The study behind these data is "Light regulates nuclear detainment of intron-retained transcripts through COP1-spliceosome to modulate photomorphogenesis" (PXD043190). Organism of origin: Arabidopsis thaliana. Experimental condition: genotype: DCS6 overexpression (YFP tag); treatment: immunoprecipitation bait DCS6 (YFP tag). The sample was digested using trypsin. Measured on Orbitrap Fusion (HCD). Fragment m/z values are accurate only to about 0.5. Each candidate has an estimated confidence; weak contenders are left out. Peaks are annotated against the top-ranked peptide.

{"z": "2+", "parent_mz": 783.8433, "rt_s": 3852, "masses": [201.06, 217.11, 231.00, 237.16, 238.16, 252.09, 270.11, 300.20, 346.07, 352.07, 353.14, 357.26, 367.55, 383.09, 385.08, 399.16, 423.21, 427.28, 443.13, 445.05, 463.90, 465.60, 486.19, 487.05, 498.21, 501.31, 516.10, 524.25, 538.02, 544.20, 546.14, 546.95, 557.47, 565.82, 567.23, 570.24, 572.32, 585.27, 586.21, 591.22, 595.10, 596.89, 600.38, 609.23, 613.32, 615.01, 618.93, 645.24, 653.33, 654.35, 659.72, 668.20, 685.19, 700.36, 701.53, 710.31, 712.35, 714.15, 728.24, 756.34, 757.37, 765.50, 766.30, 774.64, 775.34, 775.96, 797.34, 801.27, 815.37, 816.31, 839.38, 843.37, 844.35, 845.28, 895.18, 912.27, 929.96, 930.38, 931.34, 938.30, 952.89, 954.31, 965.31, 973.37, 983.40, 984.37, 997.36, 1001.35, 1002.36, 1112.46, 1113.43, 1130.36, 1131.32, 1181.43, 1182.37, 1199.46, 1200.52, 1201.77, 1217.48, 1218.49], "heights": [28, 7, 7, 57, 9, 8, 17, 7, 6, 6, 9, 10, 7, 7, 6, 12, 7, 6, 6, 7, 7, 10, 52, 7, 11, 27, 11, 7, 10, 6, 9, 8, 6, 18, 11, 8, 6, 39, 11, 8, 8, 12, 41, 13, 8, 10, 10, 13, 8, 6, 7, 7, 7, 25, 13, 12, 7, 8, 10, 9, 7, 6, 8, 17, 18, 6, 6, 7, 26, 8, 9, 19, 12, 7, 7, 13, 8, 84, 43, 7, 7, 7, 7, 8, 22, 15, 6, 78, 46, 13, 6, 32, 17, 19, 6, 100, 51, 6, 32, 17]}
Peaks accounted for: 237.16 is y2 | 357.26 is b4 | 486.19 is b5 | 487.05 is b5 13C | 567.23 is b6-18 | 585.27 is b6 | 586.21 is b6 13C | 700.36 is b7 | 701.53 is b7 13C | 797.34 is b8-18 | 815.37 is b8 | 816.31 is b8 13C | 912.27 is b9-18 | 930.38 is b9 | 931.34 is b9 13C | 973.37 is a10 | 983.40 is b10-18 | 984.37 is b10-18 13C | 1001.35 is b10 | 1002.36 is b10 13C | 1112.46 is b11-18 | 1113.43 is b11-18 13C | 1130.36 is b11 | 1131.32 is b11 13C | 1199.46 is b12-18 | 1200.52 is b12-18 13C | 1217.48 is b12 | 1218.49 is b12 13C
First choice: SPTAEVDDDAESLAF
Estimated confidence: 0.98
PTMs: none
Molecular formula: C66H99N15O29
Calculated mass: 1565.6733 Da
Matched intensity: 54%
Bond coverage: 10 of 14
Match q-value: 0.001
Observed mass: 1565.672 Da
Peptide ends: one end was not made by the enzyme
Order not shown by the fragments: S1-A4, A14-F15